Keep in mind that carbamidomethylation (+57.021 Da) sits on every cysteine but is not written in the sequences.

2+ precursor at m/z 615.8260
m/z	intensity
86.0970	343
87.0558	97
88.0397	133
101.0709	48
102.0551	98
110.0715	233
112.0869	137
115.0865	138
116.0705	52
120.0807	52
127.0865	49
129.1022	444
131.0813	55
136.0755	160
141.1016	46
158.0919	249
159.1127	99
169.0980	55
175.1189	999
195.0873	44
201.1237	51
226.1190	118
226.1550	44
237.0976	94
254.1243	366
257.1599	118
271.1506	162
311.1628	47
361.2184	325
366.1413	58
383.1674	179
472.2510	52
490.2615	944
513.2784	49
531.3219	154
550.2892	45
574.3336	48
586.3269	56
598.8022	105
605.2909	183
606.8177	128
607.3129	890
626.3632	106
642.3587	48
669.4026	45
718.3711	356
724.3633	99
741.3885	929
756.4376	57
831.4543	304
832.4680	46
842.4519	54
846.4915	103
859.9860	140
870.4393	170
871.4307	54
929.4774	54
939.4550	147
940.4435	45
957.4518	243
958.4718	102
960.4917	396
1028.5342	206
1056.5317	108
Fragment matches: 86.10 is imm. L/I, 87.06 is a1, 88.04 is imm. D, 102.06 is imm. E, 112.09 is imm. R-NH3, 158.09 is y1-NH3, 175.12 is y1, 254.12 is b2-NH3, 257.16 is y2-NH3, 271.15 is b2, 361.22 is y3, 383.17 is b3-NH3, 472.25 is y4-H2O, 490.26 is y4, 513.28 is b4, 550.29 is y9-NH3++, 605.29 is y5, 606.82 is precursor-H2O++, 607.31 is precursor-NH3++, 626.36 is b5, 718.37 is y6, 724.36 is b6-NH3, 741.39 is b6, 831.45 is y7, 870.44 is b7, 939.46 is b8-H2O, 940.44 is b8-NH3, 957.45 is b8, 960.49 is y8, 1028.53 is a9, 1056.53 is b9
Possible identities:
1. NREILDESVR, 99%
Mods: none
Chemical formula: C50H87N17O19
Calculated mass: 1229.6364 Da
Error: +0.8 ppm
Backbone bonds with an ion: 8 of 9
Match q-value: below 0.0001
Source protein: ALIX V-shaped domain-containing protein (DPMN_056792, A0A9D4HTJ0)
Protein's organism: Dreissena polymorpha
Order taken from the database: N1-R2

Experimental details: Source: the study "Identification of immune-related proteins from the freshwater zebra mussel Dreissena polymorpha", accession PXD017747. This sample is of Dreissena polymorpha origin. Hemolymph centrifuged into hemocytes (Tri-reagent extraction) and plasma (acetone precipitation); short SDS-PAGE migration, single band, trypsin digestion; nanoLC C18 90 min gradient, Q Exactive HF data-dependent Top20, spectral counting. Protein digestion was performed with trypsin. Recorded on Q Exactive HF.